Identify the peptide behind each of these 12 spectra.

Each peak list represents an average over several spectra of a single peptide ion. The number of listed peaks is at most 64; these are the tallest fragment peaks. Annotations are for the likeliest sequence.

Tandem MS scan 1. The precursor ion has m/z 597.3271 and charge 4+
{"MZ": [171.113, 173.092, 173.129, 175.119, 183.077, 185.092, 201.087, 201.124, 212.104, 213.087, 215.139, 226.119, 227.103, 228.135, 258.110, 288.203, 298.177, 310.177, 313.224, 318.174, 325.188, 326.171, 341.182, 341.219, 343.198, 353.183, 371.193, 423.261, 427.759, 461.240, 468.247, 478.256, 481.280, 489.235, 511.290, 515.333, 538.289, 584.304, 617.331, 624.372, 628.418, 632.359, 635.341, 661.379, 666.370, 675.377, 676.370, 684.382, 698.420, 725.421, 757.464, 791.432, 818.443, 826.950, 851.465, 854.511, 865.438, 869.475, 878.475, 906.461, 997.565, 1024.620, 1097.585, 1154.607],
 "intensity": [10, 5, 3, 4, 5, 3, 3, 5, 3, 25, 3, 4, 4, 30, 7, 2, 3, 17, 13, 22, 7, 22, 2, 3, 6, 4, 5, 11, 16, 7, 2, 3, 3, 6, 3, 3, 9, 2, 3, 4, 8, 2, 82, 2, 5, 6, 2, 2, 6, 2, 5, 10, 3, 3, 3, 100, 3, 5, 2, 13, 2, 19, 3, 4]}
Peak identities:
a2	173.092
b2-H2O	183.077
b2	201.087
b3	258.110
y2	310.177
y5++	318.174
internal PDI	326.171
a4	343.198
b4-H2O	353.183
b4	371.193
y3	423.261
b5-H2O	481.280
internal PDIY	489.235
internal PGKDI	511.290
y4	538.289
y5-H2O	617.331
internal PGKDIL	624.372
y5	635.341
b14-H2O++	675.377
b14++	684.382
y7	791.432
b17++	826.950
b9-H2O	878.475
y8	906.461
Sequence: EAGLKPGKDILTGSIDGVPDIYK, almost certain, 99%
Calculated monoisotopic mass: 2385.2791 Da; Bonds covered: 11 of 22

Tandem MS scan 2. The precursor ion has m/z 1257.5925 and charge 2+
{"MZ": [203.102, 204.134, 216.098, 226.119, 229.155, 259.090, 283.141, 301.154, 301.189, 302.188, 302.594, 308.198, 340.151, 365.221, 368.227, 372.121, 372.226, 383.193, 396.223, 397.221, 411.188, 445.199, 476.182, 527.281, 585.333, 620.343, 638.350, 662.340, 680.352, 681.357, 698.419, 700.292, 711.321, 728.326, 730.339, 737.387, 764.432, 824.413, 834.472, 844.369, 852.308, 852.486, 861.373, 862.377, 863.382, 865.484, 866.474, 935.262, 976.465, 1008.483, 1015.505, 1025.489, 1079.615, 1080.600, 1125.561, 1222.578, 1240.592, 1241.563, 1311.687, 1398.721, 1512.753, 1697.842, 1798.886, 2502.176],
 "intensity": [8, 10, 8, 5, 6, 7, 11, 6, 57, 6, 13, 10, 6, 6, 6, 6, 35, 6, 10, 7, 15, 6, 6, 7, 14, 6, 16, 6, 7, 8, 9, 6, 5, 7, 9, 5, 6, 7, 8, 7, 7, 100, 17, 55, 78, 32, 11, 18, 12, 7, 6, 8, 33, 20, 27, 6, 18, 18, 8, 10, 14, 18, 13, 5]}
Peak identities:
y2	204.134
internal APG	226.119
y3	301.189
y3 iso1	302.188
y4	372.226
y6	585.333
y7	698.419
y13	1311.687
y14	1398.721
y15	1512.753
y17	1697.842
y18	1798.886
Sequence: E[-18.0106]EM[+15.9949]SQLTGQNSGDVNVEINVAPGK, highly likely, 90%
Calculated monoisotopic mass: 2513.1704 Da; Bonds covered: 10 of 23

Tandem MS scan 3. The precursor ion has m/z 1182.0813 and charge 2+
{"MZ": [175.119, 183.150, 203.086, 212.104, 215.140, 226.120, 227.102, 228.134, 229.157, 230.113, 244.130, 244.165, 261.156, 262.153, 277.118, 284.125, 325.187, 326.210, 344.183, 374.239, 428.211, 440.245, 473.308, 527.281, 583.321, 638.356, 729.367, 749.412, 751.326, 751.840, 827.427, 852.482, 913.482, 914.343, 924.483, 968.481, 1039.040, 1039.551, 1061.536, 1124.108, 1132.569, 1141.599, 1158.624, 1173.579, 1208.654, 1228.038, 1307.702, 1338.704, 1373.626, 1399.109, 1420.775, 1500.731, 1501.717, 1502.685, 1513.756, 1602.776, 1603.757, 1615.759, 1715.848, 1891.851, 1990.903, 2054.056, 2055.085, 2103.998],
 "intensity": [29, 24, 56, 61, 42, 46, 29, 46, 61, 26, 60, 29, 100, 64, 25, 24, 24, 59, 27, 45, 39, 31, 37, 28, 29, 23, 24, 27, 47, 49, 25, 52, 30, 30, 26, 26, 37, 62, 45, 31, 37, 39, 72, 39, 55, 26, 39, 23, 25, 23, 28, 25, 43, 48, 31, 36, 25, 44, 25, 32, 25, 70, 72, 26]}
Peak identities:
a2	215.140
y2-NH3	244.130
y2	261.156
y3	374.239
y4	473.308
y6	749.412
b12++	751.326
b12++ iso1	751.840
prec-NH3++	1173.579
y12	1500.731
y12 iso1	1501.717
y17-NH3	2103.998
Sequence: EIWGYLTHDEQELFEVINK, highly likely, 90%
Calculated monoisotopic mass: 2362.1481 Da; Bonds covered: 6 of 18

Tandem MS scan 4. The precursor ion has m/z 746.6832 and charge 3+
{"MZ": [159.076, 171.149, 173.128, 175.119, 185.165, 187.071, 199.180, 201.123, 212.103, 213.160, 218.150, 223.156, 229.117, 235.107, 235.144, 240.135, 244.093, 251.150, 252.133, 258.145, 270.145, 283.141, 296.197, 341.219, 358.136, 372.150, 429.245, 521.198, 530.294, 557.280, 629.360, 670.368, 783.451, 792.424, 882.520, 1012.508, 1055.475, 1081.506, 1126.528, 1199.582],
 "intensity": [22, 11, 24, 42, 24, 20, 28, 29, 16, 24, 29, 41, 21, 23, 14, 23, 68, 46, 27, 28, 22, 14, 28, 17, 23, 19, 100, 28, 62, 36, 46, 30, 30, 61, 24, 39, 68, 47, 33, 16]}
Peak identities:
y2-NH3	201.123
y2	218.150
internal SVA-H2O	240.135
b2	244.093
internal SVA	258.145
internal PNA	283.141
b3	358.136
y4	429.245
b4	521.198
y5	530.294
y6	629.360
y7	792.424
y9	1012.508
Sequence: DQNYYSVAVN[+0.9840]AGYYVTPNAK, highly likely, 90%
Calculated monoisotopic mass: 2237.0277 Da; Bonds covered: 9 of 19

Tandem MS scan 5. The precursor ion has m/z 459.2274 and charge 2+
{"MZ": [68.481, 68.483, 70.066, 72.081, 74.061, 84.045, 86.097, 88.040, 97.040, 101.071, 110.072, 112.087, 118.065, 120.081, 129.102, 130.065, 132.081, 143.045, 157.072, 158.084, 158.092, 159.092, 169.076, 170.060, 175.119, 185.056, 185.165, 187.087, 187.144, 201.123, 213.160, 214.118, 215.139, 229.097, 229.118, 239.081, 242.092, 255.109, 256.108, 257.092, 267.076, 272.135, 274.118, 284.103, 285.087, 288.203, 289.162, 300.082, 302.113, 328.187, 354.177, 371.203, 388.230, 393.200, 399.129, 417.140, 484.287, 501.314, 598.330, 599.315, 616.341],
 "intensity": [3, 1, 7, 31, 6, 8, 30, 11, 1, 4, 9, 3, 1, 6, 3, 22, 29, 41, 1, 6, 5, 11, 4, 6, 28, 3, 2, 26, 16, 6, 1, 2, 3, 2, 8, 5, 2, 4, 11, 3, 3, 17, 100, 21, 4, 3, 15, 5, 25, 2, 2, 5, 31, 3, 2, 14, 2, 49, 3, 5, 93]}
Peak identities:
immonium V	72.081
immonium L/I	86.097
a1	88.040
immonium R-NH3	112.087
y1-NH3	158.092
immonium W	159.092
y1	175.119
internal LV-CO	185.165
internal DL-CO	201.123
internal LV	213.160
internal VN	214.118
internal DL	229.118
y2-NH3	272.135
a2	274.118
b2-H2O	284.103
y2	289.162
b2	302.113
internal DLV	328.187
y3-NH3	371.203
y3	388.230
y6-NH3++	393.200
b3-H2O	399.129
b3	417.140
y4-NH3	484.287
y4	501.314
y5-H2O	598.330
y5-NH3	599.315
y5	616.341
Sequence: DWDLVNR, almost certain, 99%
Calculated monoisotopic mass: 916.4403 Da; Bonds covered: 5 of 6

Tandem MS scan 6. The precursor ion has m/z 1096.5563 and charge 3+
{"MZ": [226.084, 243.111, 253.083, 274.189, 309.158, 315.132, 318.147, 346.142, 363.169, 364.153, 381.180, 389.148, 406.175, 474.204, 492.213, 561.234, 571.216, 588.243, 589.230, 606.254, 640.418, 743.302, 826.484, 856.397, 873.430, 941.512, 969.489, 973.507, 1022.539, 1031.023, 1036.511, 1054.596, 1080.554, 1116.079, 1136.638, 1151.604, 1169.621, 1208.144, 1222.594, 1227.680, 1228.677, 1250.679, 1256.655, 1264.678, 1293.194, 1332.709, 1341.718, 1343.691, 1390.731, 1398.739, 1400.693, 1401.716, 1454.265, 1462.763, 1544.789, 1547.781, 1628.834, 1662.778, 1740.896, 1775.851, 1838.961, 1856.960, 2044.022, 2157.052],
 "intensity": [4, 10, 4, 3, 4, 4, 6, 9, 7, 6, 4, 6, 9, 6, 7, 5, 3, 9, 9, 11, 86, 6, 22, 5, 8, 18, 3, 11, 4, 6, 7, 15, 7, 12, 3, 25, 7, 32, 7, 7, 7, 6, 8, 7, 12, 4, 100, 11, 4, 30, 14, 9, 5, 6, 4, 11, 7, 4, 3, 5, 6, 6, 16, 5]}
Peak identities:
internal QN	243.111
y2	274.189
b3-H2O	346.142
internal AYQ	363.169
b3	364.153
internal YQN	406.175
b4-H2O	474.204
b4	492.213
b5-H2O	588.243
b5-NH3	589.230
b5	606.254
y6	640.418
b7-NH3	743.302
y8	826.484
b8-NH3	856.397
y9	941.512
y18++	973.507
y19++	1031.023
y10	1054.596
y20++	1080.554
y21++	1116.079
y22++	1151.604
y11	1169.621
y23++	1208.144
b23-H2O++	1222.594
y12	1256.655
y24++	1264.678
y25++	1293.194
y26-H2O++	1332.709
y26++	1341.718
y13	1343.691
y27++	1398.739
y28-NH3++	1454.265
y28++	1462.763
y15	1547.781
b16	1740.896
y19-NH3	2044.022
Sequence: EAYQNPGILAAVDREIFGSSDIDADPVAVVR, almost certain, 99%
Calculated monoisotopic mass: 3286.6470 Da; Bonds covered: 20 of 30

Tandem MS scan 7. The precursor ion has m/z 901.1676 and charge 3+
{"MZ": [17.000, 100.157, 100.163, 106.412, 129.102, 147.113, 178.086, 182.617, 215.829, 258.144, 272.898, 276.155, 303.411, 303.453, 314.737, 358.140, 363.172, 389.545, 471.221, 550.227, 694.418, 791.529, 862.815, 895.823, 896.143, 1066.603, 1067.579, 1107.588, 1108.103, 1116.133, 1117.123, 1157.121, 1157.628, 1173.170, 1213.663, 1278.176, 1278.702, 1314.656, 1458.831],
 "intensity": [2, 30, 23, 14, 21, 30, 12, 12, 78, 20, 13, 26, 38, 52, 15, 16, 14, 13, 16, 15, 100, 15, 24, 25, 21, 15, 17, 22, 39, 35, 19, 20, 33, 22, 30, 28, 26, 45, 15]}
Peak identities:
y1-H2O	129.102
y1	147.113
y2-H2O	258.144
y2	276.155
b3	358.140
b4	471.221
y11++	694.418
y22+++	862.815
y18++	1066.603
b19++	1107.588
b19++ iso1	1108.103
y19++	1116.133
b20++	1157.121
b20++ iso1	1157.628
b21++	1213.663
b22++	1278.176
b12	1314.656
Sequence: DNQIVTLTASRDLRFLLQEVLEK, highly likely, 90%
Calculated monoisotopic mass: 2700.4810 Da; Bonds covered: 9 of 22

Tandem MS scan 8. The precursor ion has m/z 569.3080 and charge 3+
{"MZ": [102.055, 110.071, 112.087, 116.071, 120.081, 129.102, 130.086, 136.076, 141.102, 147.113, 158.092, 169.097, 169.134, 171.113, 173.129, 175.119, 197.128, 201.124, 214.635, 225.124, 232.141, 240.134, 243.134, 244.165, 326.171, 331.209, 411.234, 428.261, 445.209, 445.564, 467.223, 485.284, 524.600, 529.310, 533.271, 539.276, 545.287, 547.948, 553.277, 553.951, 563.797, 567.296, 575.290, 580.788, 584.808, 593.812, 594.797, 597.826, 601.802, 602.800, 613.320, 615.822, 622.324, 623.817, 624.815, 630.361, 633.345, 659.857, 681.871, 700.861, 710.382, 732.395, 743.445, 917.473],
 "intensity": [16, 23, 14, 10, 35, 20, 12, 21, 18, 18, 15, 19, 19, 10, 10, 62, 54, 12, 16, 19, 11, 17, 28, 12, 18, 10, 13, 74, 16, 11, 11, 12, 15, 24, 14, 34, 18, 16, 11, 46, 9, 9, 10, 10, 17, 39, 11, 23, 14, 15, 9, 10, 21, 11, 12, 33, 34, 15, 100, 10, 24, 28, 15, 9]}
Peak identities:
immonium R-NH3	112.087
y1-NH3	158.092
y1	175.119
y4++	214.635
y2	232.141
internal PAA	240.134
y3	331.209
y4-NH3	411.234
y4	428.261
b4-H2O	445.209
y5	529.310
y6	630.361
y7	743.445
Sequence: ELTPAAVTGTLTTPVGR and a sodium ion in place of a proton (+21.982 Da), position not fixed by the fragments, highly likely, 90%

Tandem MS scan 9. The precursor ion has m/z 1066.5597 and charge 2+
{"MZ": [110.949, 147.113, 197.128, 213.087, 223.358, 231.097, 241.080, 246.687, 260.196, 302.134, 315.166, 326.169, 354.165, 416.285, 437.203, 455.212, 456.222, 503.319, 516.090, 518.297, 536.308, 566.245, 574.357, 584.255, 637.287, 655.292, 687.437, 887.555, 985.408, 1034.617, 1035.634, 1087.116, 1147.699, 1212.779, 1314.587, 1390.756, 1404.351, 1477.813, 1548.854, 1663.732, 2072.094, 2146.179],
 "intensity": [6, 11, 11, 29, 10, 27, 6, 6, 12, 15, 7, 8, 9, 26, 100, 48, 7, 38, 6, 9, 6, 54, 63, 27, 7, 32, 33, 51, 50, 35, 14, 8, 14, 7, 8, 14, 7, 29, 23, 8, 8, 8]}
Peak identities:
y1	147.113
a2	213.087
internal TE	231.097
b2	241.080
y2	260.196
internal TEA	302.134
internal ASGV	315.166
a3	326.169
b3	354.165
y4	416.285
b4-H2O	437.203
b4	455.212
b4 iso1	456.222
y5	503.319
b5-H2O	566.245
y6	574.357
b5	584.255
b6-H2O	637.287
b6	655.292
y7	687.437
y9	887.555
b9	985.408
y10	1034.617
y10 iso1	1035.634
y11	1147.699
b12-H2O	1314.587
y14	1477.813
y15	1548.854
Sequence: E[-18.0106]ELTEASNELFSLIASGVIK, almost certain, 99%
Calculated monoisotopic mass: 2131.1049 Da; Bonds covered: 14 of 19

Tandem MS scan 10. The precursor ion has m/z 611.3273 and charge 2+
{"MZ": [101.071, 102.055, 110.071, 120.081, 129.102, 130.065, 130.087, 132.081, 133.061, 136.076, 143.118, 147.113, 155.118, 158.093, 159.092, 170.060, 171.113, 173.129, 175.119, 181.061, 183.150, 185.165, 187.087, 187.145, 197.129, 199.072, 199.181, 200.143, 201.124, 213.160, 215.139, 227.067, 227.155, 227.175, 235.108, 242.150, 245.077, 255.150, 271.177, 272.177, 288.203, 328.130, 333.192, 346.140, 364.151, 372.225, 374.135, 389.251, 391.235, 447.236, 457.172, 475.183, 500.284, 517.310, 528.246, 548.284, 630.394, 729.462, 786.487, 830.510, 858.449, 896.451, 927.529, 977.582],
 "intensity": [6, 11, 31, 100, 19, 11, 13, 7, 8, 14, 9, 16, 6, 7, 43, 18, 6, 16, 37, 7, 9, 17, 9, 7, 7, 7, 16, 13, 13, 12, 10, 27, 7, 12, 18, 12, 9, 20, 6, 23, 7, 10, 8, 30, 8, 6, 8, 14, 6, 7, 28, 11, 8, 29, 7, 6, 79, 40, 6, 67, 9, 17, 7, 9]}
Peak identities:
immonium Q	101.071
a1	102.055
immonium F	120.081
y1-NH3	158.093
internal TV-CO	173.129
y1	175.119
internal VL-CO	185.165
internal TI-CO	187.145
internal TI-H2O	197.129
internal TV	201.124
internal VL	213.160
internal TI	215.139
b2-H2O	227.067
internal LQ	242.150
b2	245.077
y2-NH3	271.177
y2	288.203
a3	364.151
y3-NH3	372.225
b3-H2O	374.135
y3	389.251
b4-H2O	475.183
y4-NH3	500.284
y4	517.310
y5	630.394
y6	729.462
y7	830.510
y8	977.582
Sequence: EN[+0.9840]FTVLQTIR, almost certain, 99%
Calculated monoisotopic mass: 1220.6401 Da; Bonds covered: 8 of 9

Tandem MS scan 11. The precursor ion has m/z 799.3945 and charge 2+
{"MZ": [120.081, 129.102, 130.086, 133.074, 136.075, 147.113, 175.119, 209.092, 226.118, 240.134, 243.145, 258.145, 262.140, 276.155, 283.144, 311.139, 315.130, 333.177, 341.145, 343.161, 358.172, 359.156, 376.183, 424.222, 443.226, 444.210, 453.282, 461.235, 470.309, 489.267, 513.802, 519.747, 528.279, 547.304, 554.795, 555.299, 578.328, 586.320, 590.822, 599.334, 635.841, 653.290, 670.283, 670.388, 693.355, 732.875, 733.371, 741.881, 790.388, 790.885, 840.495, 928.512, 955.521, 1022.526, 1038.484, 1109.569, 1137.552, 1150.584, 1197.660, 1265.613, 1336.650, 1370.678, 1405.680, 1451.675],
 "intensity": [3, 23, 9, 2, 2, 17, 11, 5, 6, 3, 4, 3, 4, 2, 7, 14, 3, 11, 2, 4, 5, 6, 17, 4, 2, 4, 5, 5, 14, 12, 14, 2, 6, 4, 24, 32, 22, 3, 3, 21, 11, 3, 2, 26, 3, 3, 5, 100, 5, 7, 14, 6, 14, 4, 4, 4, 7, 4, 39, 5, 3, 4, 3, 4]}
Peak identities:
y1-H2O	129.102
y1-NH3	130.086
y1	147.113
y2-H2O	258.145
y2	276.155
internal QGE	315.130
y3	333.177
y4-H2O	443.226
y4-NH3	444.210
y4	461.235
b10++	519.747
y11++	578.328
y12++	635.841
b6	670.283
y13++	693.355
y14-H2O++	732.875
y14-NH3++	733.371
y14++	741.881
prec-H2O++	790.388
prec-NH3++	790.885
y9	928.512
b10	1038.484
a11	1109.569
b11	1137.552
b12	1265.613
b14	1451.675
Sequence: DPDDARPLSAVQGEK, almost certain, 99%
Calculated monoisotopic mass: 1596.7744 Da; Bonds covered: 10 of 14

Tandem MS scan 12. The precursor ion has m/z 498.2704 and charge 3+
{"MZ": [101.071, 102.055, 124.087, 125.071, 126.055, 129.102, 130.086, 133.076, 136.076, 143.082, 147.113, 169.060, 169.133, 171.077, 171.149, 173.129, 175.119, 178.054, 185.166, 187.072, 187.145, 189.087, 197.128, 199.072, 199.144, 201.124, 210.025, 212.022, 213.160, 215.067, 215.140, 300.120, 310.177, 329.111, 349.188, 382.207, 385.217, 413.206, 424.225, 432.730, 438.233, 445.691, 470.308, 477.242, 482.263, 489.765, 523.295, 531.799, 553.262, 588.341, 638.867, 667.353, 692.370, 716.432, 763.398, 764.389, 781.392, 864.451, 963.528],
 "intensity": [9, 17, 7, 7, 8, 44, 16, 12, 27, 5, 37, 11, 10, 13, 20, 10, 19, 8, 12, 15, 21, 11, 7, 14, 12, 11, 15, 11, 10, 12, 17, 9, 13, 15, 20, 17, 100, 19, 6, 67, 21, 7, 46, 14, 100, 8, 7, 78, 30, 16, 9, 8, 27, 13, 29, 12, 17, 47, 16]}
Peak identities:
immonium Q	101.071
a1	102.055
internal VV-CO	171.149
internal VT-CO	173.129
y1	175.119
internal LV-CO	185.166
internal TL-CO	187.145
a2	189.087
internal TL-H2O	197.128
b2-H2O	199.072
internal VV	199.144
internal VT	201.124
internal LV	213.160
internal TL	215.140
b3-H2O	300.120
y3	349.188
y7++	382.207
b4-H2O	413.206
y8++	432.730
y4	477.242
y9++	482.263
y10++	531.799
y11++	588.341
y12++	638.867
y6	692.370
y7	763.398
y7 iso1	764.389
y8	864.451
y9	963.528
Sequence: ESTLVVTASKQSSR, almost certain, 99%
Calculated monoisotopic mass: 1491.7893 Da; Bonds covered: 10 of 13

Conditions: Sample organism: Escherichia coli. Fragmentation technique: HCD.